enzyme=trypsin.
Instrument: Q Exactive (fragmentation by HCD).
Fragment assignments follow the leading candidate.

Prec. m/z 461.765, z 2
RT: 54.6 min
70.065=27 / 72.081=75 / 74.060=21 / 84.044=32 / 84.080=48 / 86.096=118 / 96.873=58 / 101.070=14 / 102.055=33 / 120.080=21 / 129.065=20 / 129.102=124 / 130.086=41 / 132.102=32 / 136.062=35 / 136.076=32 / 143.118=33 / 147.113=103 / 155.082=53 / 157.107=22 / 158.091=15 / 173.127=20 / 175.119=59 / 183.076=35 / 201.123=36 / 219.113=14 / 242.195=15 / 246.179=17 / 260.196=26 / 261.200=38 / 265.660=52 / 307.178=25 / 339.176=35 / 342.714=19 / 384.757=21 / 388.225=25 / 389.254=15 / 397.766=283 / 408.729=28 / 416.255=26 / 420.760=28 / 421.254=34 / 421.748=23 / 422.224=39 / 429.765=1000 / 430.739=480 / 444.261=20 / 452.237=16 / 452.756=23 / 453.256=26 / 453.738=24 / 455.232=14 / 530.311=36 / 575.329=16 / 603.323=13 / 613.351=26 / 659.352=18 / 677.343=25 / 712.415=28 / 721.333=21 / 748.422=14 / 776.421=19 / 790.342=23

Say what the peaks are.
| m/z | ion |
|---|---|
| 147.113 | y1 +K |
| 246.179 | y2 +V |
| 530.311 | b4 |
| 265.660 | b4(2+) |
| 677.343 | b5 +M(+15.99) |
| 339.176 | b5(2+) |
| 776.421 | b6 +V |
| 129.102 | y1-H2O |
| 130.086 | y1-NH3 |
| 613.351 | b5-CH4SO |
| 712.415 | b6-CH4SO |
| 242.195 | a2 |
| 748.422 | a6 |
| 429.765 | precursor-CH4SO(2+) |
| 452.756 | precursor-H2O(2+) |
| 453.256 | precursor-NH3(2+) |
| 72.081 | immonium V |
| 84.080 | immonium K-NH3 |
| 86.096 | immonium L/I |

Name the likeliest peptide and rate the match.
RILM(+15.99)M(+15.99)VK (0.90)

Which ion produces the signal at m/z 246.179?
The ion y2 gives the peak at m/z 246.179; it corresponds to the last 2 residues (VK), charge 1+.